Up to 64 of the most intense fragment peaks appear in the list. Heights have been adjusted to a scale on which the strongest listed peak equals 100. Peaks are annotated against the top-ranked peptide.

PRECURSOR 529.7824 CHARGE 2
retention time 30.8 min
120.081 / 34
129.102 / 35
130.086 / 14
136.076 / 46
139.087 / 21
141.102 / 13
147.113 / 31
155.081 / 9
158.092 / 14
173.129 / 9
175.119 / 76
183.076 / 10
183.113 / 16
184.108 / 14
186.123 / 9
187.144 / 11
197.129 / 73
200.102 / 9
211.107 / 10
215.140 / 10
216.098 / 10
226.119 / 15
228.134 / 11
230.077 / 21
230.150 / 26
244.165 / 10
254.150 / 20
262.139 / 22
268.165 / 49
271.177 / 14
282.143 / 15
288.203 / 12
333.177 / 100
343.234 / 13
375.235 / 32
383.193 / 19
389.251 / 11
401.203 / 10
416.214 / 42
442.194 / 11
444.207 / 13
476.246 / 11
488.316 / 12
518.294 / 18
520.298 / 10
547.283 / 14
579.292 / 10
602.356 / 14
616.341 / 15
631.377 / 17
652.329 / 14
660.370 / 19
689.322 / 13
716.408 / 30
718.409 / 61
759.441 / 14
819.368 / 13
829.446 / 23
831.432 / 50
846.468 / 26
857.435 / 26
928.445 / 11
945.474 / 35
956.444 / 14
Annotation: 158.09 -> y1-17, 175.12 -> y1, 211.11 -> b2-17, 228.13 -> b2, 271.18 -> y2-17, 288.20 -> y2, 375.24 -> y3, 488.32 -> y4, 602.36 -> y5, 716.41 -> y6, 831.43 -> y7, 928.45 -> y8-17, 945.47 -> y8
Rank 1: LNDNNISLR
Assignment confidence: firm
Not ruled out: none found
Modified residues: none
Formula: C43H75N15O16
Theoretical neutral mass: 1057.5516 Da
Explained intensity: 23%
Backbone bonds with an ion: 8 of 8
Order taken from the database: none

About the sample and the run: Proteolysis: trypsin. For these measurements the instrument was Q Exactive Plus and fragmentation was done by HCD.